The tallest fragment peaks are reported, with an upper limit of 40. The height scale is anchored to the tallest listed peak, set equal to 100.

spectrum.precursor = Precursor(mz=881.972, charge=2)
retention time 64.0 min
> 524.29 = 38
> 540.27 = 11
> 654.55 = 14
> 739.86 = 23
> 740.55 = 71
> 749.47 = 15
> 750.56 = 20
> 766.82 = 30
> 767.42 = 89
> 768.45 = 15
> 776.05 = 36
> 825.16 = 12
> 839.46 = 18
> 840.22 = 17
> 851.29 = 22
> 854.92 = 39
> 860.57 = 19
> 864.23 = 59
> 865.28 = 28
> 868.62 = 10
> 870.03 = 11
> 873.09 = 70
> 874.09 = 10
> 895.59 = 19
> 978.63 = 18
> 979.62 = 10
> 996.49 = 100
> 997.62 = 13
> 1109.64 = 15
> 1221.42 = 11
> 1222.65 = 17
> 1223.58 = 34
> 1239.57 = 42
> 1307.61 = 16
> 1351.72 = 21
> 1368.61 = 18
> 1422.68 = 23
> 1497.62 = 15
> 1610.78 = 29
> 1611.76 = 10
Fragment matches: 996.49 [y8+] | 767.42 [y6+ or b7+] | 873.09 [p-H2O++] | 1239.57 [b11+] | 524.29 [y4+] | 776.05 [y13++] | 1223.58 [y10+] | 766.82 [y13-H2O++] | 1610.78 [b14+] | 1422.68 [y12+] | 1351.72 [y11+] | 895.59 [y7+] | 1368.61 [b12+] | 1222.65 [b11-NH3+] | 1497.62 [b13+] | 1109.64 [y9+] | 997.62 [y8+ M+1] | 540.27 [b5+] | 1611.76 [b14+ M+1]
Sequence: LVQAQNLTQGWEEIK[Label:13C(6)], probability 0.99
Modified residues: a heavy SILAC label on K15
Elemental formula: C72[13C]6H125N21O25
Theoretical neutral mass: 1761.9357 Da
Species: Mus musculus
Order taken from the database: L1-V2, Q9-W11

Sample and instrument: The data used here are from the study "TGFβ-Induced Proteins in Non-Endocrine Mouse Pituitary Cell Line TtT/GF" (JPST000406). The sample under study is from Mus musculus. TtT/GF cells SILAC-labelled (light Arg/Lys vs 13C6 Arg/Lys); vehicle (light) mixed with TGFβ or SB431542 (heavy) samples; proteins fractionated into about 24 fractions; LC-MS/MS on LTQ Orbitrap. The sample: strain: TtT/GF; material: cultured cells; silac mix: vehicle (light) and SB431542 TGFβ receptor I inhibitor (heavy); fraction: fraction 4. Digested with trypsin. Instrument for these spectra: LTQ Orbitrap. Expect fragment mass errors of up to 0.5 m/z.